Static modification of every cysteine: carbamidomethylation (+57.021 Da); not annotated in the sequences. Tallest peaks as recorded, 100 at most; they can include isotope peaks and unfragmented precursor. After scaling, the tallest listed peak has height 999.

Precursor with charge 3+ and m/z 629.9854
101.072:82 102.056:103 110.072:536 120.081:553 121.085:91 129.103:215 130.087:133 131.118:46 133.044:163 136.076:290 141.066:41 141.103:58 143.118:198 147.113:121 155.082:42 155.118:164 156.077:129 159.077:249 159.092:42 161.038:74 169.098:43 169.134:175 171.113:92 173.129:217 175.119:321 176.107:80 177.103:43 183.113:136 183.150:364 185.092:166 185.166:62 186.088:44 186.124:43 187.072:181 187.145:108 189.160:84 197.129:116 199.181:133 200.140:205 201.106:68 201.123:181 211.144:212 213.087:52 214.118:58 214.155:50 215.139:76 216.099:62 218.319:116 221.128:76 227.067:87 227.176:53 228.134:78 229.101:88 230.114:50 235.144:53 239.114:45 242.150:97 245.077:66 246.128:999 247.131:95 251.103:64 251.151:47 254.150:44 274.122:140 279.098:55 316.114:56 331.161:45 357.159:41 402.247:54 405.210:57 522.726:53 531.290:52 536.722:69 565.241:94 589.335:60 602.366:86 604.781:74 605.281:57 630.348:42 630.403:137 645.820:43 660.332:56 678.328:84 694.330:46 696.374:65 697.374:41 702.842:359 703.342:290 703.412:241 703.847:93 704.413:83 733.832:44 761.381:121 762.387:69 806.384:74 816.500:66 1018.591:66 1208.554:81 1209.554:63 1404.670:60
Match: CLPLPVCK(gg)QLCTER, 90%
Error: +9.5 ppm
Cleavages seen: 8 of 13
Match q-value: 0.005
Cleavage: one end was not made by the enzyme
Explained peaks:
246.128 a2
702.842 y10(2+)
175.119 y1
703.342 y10(2+) iso1
133.044 a1
274.122 b2
102.056 imm(E)
247.131 a2 iso1
565.241 y4
703.847 y10(2+) iso2
678.328 y5
101.072 imm(Q)
1208.554 y8
604.781 y8(2+)
806.384 y6
1209.554 y8 iso1
1404.670 y10
605.281 y8(2+) iso1
405.210 y3
694.330 y10-NH3(2+)
357.159 PVC internal

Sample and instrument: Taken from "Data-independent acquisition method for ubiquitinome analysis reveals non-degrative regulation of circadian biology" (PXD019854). Species sampled: Homo sapiens. The study develops a data-independent acquisition workflow for antibody-enriched diGly (ubiquitin remnant) peptides and applies it to TNF signaling and the circadian ubiquitinome in human cell lines. Recorded for this sample: strain: U2OS; material: cells; treatment: MG132 (proteasome inhibitor); dose: 10 µM; time: 4 h; medium: DMEM with 10% fetal bovine serum; extract: diGly (K-ε-GG) antibody enrichment; fraction: pool P1. Proteolytic enzyme: trypsin. Fragmentation: HCD; instrument: Q Exactive.